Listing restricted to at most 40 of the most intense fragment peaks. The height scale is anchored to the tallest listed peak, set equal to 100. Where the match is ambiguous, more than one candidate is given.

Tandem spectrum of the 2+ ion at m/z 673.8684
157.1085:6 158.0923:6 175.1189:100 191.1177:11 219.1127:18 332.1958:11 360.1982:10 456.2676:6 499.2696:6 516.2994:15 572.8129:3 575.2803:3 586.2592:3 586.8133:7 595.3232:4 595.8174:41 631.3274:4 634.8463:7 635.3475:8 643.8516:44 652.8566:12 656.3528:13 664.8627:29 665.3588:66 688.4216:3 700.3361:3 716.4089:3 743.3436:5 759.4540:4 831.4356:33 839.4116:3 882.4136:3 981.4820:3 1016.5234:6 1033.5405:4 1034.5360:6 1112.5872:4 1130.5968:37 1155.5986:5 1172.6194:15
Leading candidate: FALVREDAGGRR, high
Intensity explained: 61%; Cleavages seen: 6 of 11; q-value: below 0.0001; Protein: Alpha-1-B glycoprotein (A1BG, F6VJR6); Residues: 344-355; Species: Equus caballus; Measured neutral mass: 1345.722 Da; Stretches of unproven order: F1-A2, V4-E6, A8-G10
Annotated peaks:
157.1085 6 y1-H2O
158.0923 6 y1-NH3
175.1189 100 y1
191.1177 11 a2
219.1127 18 b2
332.1958 11 b3
360.1982 10 ?
456.2676 6 ?
499.2696 6 y5-NH3
516.2994 15 y5
572.8129 3 ?
575.2803 3 ?
586.2592 3 ?
586.8133 7 b11^2
595.3232 4 ?
595.8174 41 ?
631.3274 4 y6
634.8463 7 ?
635.3475 8 ?
643.8516 44 ?
652.8566 12 ?
656.3528 13 ?
664.8627 29 precursor-H2O^2
665.3588 66 precursor-NH3^2
688.4216 3 ?
700.3361 3 ?
716.4089 3 b6
743.3436 5 y7-NH3
759.4540 4 ?
831.4356 33 b7
839.4116 3 ?
882.4136 3 ?
981.4820 3 ?
1016.5234 6 b10
1033.5405 4 ?
1034.5360 6 ?
1112.5872 4 ?
1130.5968 37 ?
1155.5986 5 b11-NH3
1172.6194 15 b11

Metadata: Organism of origin: Equus caballus. The digestion used trypsin. The peptide ions were fragmented by HCD.